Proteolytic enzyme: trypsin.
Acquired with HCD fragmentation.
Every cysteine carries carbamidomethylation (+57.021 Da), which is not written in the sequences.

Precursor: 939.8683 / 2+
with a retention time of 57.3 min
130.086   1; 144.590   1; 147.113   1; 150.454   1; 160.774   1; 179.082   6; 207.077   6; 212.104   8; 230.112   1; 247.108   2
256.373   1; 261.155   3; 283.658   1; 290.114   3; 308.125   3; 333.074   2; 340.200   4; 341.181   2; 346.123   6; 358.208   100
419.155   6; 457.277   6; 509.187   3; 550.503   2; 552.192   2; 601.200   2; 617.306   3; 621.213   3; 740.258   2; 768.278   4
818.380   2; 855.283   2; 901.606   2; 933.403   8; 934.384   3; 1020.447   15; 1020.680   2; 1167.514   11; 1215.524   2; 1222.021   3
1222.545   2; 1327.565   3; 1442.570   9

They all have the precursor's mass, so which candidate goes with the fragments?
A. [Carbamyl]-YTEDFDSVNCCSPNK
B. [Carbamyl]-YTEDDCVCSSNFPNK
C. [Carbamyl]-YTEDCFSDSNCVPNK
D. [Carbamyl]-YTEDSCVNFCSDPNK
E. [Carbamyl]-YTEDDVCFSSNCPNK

Chosen: C ([Carbamyl]-YTEDCFSDSNCVPNK). Compare the matched b and y ions: 8 for A, 8 for B, 14 for C, 8 for D and 8 for E.

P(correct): 99%
Assigned peaks: 130.086 [y1-NH3], 147.113 [y1], 179.082 [a1], 207.077 [b1], 212.104 [int PN], 261.155 [y2], 290.114 [b2-H2O], 308.125 [b2], 340.200 [y3-H2O], 341.181 [y3-NH3], 346.123 [int TED], 358.208 [y3], 419.155 [b3-H2O], 457.277 [y4], 552.192 [b4], 617.306 [y5], 818.380 [y7], 933.403 [y8], 1020.447 [y9], 1167.514 [y10], 1327.565 [y11], 1442.570 [y12]